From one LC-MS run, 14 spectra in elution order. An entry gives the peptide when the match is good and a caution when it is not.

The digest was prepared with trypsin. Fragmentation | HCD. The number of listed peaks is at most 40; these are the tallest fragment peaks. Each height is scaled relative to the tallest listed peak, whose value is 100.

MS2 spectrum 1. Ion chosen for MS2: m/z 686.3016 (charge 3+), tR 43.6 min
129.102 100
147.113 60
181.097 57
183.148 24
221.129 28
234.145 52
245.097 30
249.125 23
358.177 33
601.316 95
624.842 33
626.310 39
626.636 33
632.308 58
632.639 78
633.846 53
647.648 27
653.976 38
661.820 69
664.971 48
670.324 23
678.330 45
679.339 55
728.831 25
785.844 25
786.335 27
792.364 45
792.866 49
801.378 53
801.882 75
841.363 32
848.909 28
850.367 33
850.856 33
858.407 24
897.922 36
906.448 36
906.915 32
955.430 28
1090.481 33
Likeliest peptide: M[+15.9949]PIEDSS[+79.9663]PEKGREEAASK
Confidence: 75%
Other contenders: M[+15.9949]PIEDS[+79.9663]SPEKGREEAASK, probability 25%
The fragments leave the site open.
Peak annotations for the leading candidate: 129.102 is y1-H2O | 601.316 is y11++ | 801.882 is y15-H3PO4++ isotope | 147.113 is y1 | 181.097 is b2-CH4SO | 679.339 is y13-H3PO4++ | 801.378 is y15-H3PO4++ | 234.145 is y2 | 792.866 is b14-H3PO4++ isotope | 664.971 is parent-CH4SO+++ | 792.364 is b14-H3PO4++ | 906.448 is y17-H3PO4++ | 850.367 is y15++ | 358.177 is b3 | 906.915 is y16++ | 841.363 is y15-H2O++ | 245.097 is b2 | 955.430 is y17++ | 785.844 is y14++

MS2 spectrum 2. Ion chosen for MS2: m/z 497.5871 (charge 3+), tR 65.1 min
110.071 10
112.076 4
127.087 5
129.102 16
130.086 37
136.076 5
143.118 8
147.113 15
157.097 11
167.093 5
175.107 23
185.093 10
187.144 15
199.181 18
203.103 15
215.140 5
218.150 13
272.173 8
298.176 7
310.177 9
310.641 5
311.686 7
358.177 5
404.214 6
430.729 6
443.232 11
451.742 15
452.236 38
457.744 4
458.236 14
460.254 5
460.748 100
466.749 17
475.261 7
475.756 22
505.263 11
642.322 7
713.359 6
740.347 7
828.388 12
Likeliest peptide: [+57.0215]-HKLDVTSVEDYK
Confidence: 25%
Other contenders: HK[+57.0215]LDVTSVEDYK, probability 5%; H[+57.0215]KLDVTSVEDYK, probability 5%
The fragments leave the site open.
Peak annotations for the leading candidate: 460.748 is b8-NH3++ | 130.086 is y1-NH3 | 129.102 is y1-H2O | 147.113 is y1 | 110.071 is imm(H) | 310.177 is y2 | 740.347 is y6 | 167.093 is a1 | 136.076 is imm(Y) | 460.254 is b8-H2O++

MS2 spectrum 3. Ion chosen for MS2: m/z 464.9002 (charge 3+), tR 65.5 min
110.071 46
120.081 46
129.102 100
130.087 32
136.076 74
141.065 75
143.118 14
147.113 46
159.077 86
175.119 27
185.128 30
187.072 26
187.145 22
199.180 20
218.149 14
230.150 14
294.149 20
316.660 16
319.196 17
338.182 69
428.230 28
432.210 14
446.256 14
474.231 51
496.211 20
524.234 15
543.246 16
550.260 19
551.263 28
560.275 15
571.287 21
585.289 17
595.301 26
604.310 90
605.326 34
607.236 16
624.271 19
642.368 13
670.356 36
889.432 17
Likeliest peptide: [+26.0157]-KFGDPVVQSDM[+15.9949]K
Confidence: 75%
Other contenders: none in contention
Peak annotations: 129.102 is y1-H2O | 474.231 is b4 | 120.081 is imm(F) | 147.113 is y1 | 670.356 is b6 | 130.087 is y1-NH3 | 571.287 is b5 | 496.211 is y4 | 294.149 is y2 | 624.271 is y5 | 607.236 is y5-NH3 | 230.150 is y2-CH4SO | 432.210 is y4-CH4SO

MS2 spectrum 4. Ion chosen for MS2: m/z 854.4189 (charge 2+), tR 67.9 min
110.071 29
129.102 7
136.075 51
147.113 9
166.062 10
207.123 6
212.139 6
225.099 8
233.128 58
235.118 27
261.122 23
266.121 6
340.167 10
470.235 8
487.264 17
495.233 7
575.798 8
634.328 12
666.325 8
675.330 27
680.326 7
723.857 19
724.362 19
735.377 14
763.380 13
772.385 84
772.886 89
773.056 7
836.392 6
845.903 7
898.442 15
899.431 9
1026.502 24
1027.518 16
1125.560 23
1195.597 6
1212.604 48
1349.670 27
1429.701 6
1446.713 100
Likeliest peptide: YPPHSVQYTFPNTR at M+1
Confidence: 99%
Other contenders: none in contention
Explained intensity: 88%
Peak annotations: 1446.713 is y12 | 772.886 is y13++ isotope | 772.385 is y13++ | 233.128 is a2 | 136.075 is imm(Y) | 1212.604 is y10 | 110.071 is imm(H) | 235.118 is int. PH | 675.330 is y11++ | 1349.670 is y11 | 1026.502 is y8 | 1125.560 is y9 | 261.122 is b2 | 724.362 is y12++ isotope | 723.857 is y12++ | 487.264 is y4 | 898.442 is y7 | 735.377 is y6 | 763.380 is y13-H2O++ | 634.328 is y5 | 340.167 is b3-H2O | 666.325 is y11-H2O++ | 225.099 is int. HS | 470.235 is y4-NH3 | 495.233 is b4 | 1429.701 is y12-NH3 | 207.123 is int. PH-CO

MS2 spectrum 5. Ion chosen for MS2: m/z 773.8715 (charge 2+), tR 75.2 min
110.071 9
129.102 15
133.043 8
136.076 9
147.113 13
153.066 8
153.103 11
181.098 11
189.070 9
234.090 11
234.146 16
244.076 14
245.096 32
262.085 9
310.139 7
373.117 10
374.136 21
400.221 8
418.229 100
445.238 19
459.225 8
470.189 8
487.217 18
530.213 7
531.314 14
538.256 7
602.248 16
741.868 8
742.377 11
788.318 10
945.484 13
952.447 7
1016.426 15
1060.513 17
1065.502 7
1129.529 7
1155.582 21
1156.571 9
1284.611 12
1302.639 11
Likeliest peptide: PM[+15.9949]EIDGEVEIPSSK
Confidence: 99%
Other contenders: none in contention
Explained intensity: 71%
Peak annotations: 418.229 is y4 | 245.096 is b2 | 374.136 is b3 | 1155.582 is y11-H2O | 487.217 is b4 | 1060.513 is y10 | 602.248 is b5 | 234.146 is y2 | 1016.426 is b9 | 129.102 is y1-H2O | 531.314 is y5 | 147.113 is y1 | 945.484 is y9 | 1284.611 is y12-H2O | 1302.639 is y12 | 181.098 is b2-CH4SO | 788.318 is b7 | 1156.571 is y11-NH3 | 400.221 is y4-H2O | 741.868 is parent-CH4SO++ | 459.225 is a4 | 310.139 is b3-CH4SO | 1129.529 is b10

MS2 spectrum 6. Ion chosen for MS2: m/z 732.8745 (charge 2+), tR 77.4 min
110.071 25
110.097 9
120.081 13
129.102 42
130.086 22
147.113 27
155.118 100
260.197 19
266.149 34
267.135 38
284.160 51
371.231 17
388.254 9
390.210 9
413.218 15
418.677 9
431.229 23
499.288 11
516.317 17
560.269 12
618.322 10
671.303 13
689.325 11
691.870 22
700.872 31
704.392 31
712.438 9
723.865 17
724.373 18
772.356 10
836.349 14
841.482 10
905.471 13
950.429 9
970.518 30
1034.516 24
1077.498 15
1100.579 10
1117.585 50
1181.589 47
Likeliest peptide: [+26.0157]-EKFEEM[+15.9949]IQQIK
Confidence: 90%
Other contenders: none in contention
Explained intensity: 74%
Peak annotations: 284.160 is b2 | 1117.585 is y9-CH4SO | 1181.589 is y9 | 129.102 is y1-H2O | 267.135 is b2-NH3 | 266.149 is b2-H2O | 700.872 is parent-CH4SO++ | 970.518 is y8-CH4SO | 147.113 is y1 | 1034.516 is y8 | 431.229 is b3 | 130.086 is y1-NH3 | 260.197 is y2 | 724.373 is parent-H2O++ isotope | 371.231 is y3-NH3 | 723.865 is parent-H2O++ | 516.317 is y4 | 413.218 is b3-H2O | 1077.498 is b8 | 836.349 is b6 | 905.471 is y7 | 671.303 is b5-H2O | 120.081 is imm(F) | 560.269 is b4 | 499.288 is y4-NH3 | 841.482 is y7-CH4SO | 772.356 is b6-CH4SO | 388.254 is y3 | 418.677 is b6++ | 712.438 is y6-CH4SO

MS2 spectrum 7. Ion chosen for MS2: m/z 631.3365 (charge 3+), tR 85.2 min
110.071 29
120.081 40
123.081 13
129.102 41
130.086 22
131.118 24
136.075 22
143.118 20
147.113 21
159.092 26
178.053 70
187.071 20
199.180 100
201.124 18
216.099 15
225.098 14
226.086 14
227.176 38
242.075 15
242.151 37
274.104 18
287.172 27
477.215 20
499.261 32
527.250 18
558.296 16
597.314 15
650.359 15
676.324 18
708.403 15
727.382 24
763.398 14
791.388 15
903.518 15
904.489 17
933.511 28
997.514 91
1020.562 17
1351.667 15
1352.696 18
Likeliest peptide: ILGSGISSSSVLH[+57.0215]GM[+15.9949]VFK
Confidence: 40%
Other contenders: none in contention
Peak annotations: 199.180 is a2 | 129.102 is y1-H2O | 120.081 is imm(F) | 227.176 is b2 | 110.071 is imm(H) | 130.086 is y1-NH3 | 147.113 is y1 | 1351.667 is y12 | 791.388 is y6

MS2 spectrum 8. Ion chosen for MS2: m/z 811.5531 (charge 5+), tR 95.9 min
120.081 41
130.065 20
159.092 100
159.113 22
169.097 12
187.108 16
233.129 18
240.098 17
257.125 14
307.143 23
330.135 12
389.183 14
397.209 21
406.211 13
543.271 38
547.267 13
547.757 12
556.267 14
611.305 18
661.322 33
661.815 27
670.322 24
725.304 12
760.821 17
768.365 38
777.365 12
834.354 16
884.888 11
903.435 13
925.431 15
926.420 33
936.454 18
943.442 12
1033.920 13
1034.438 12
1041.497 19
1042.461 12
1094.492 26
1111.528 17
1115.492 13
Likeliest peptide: none found

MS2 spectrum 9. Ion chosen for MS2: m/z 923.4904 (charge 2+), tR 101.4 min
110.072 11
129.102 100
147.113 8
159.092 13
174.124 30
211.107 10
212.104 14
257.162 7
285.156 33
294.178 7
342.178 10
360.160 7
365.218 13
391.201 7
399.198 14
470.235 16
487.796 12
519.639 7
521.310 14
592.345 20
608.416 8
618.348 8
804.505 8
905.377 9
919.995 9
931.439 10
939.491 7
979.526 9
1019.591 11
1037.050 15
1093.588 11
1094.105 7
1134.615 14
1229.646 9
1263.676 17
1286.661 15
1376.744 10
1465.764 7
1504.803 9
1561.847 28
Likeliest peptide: [+57.0215]-VQGGALEDSQLVAGVAFK
Confidence: 70%
Other contenders: none in contention
Peak annotations: 129.102 is a1 | 285.156 is b2 | 592.345 is y6 | 1263.676 is y12 | 470.235 is b5 | 399.198 is b4 | 1134.615 is y11 | 521.310 is y5 | 365.218 is y3 | 1019.591 is y10 | 1376.744 is y13 | 342.178 is b3 | 1504.803 is y15 | 804.505 is y8 | 147.113 is y1 | 294.178 is y2 | 257.162 is a2

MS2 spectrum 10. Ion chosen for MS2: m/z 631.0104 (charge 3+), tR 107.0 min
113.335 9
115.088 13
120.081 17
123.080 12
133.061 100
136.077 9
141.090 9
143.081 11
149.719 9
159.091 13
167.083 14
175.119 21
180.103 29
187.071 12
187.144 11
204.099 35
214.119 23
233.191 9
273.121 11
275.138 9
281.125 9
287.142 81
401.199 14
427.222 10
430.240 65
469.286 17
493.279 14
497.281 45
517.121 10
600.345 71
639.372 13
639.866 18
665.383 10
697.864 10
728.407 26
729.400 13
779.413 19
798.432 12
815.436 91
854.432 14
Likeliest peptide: [+26.0157]-IM[+15.9949]PLPAGGPSISQGLPASR
Confidence: 40%
Other contenders: none in contention
Peak annotations: 815.436 is y8 | 287.142 is b2 | 600.345 is y6 | 430.240 is y4 | 497.281 is b4 | 728.407 is y7 | 175.119 is y1 | 779.413 is b8 | 469.286 is a4 | 493.279 is int. PLPAGG | 273.121 is int. SQG

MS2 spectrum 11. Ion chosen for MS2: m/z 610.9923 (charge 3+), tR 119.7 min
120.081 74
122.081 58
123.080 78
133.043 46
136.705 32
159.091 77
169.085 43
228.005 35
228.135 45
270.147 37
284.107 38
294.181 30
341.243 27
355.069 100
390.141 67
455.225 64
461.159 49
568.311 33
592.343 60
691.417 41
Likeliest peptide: [+42.0106]-VQGGALEDSQLVAGVAFK
Confidence: 35%
Other contenders: none in contention
Peak annotations: 120.081 is imm(F) | 455.225 is b5 | 592.343 is y6 | 228.135 is int. VAG | 691.417 is y7 | 270.147 is b2 | 568.311 is b6 | 294.181 is y2

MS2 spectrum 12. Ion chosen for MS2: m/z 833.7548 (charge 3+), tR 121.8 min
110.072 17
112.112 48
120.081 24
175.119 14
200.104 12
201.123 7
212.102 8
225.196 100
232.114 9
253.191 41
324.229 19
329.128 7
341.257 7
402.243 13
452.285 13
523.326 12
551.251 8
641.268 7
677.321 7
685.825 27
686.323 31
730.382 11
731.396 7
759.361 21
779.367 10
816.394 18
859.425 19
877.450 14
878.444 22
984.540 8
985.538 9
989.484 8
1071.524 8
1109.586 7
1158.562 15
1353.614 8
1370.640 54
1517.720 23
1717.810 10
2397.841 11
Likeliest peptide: [+26.0157]-LIAQAC[+57.0215]VSIFPDSGHFNVDNIR
Confidence: 85%
Other contenders: none in contention
Explained intensity: 81%
Peak annotations: 225.196 is a2 | 1370.640 is y12 | 112.112 is a1 | 253.191 is b2 | 686.323 is y12++ isotope | 685.825 is y12++ | 120.081 is imm(F) | 1517.720 is y13 | 759.361 is y13++ | 324.229 is b3 | 859.425 is y15++ | 110.072 is imm(H) | 1158.562 is y10 | 877.450 is y7 | 175.119 is y1 | 402.243 is y3 | 452.285 is b4 | 200.104 is int. AQ | 523.326 is b5 | 730.382 is y6 | 1717.810 is y15 | 1071.524 is y9 | 1353.614 is y12-NH3 | 641.268 is int. PDSGHF | 677.321 is y12-NH3++ | 201.123 is int. SI

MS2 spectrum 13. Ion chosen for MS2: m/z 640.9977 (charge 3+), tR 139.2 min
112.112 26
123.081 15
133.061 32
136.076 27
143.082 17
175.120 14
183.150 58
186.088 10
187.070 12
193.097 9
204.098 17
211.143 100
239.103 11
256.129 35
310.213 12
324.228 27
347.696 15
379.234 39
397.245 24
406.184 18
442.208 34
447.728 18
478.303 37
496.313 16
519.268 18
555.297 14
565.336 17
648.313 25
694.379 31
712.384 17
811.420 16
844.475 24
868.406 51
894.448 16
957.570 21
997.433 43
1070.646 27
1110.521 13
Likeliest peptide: [+26.0157]-IGLSVSEVIEGYEIAC[+57.0215]R
Confidence: 90%
Other contenders: none in contention
Explained intensity: 46%
Peak annotations: 868.406 is y7 | 997.433 is y8 | 379.234 is b4-H2O | 478.303 is b5-H2O | 694.379 is b7-H2O | 136.076 is imm(Y) | 112.112 is a1 | 648.313 is y5 | 397.245 is b4 | 519.268 is y4 | 406.184 is y3 | 712.384 is b7 | 565.336 is b6-H2O | 496.313 is b5 | 175.120 is y1 | 1110.521 is y9 | 187.070 is int. EG | 310.213 is b3

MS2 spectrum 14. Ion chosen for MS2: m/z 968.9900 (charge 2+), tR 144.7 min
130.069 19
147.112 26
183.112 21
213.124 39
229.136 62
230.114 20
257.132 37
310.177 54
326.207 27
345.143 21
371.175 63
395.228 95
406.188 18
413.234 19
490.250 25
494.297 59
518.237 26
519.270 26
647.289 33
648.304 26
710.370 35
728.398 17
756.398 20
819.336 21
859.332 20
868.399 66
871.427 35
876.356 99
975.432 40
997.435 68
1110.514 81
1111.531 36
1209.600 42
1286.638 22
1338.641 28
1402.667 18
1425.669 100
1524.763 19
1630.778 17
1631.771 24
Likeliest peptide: [+42.0106]-IGLSVSEVIEGYEIAC[+57.0215]R
Confidence: 85%
Other contenders: none in contention
Explained intensity: 49%
Peak annotations: 1425.669 is y12 | 395.228 is b4-H2O | 1110.514 is y9 | 997.435 is y8 | 868.399 is y7 | 494.297 is b5-H2O | 1209.600 is y10 | 213.124 is b2 | 710.370 is b7-H2O | 1338.641 is y11 | 326.207 is b3 | 648.304 is y5 | 519.270 is y4 | 1524.763 is y13 | 413.234 is b4 | 406.188 is y3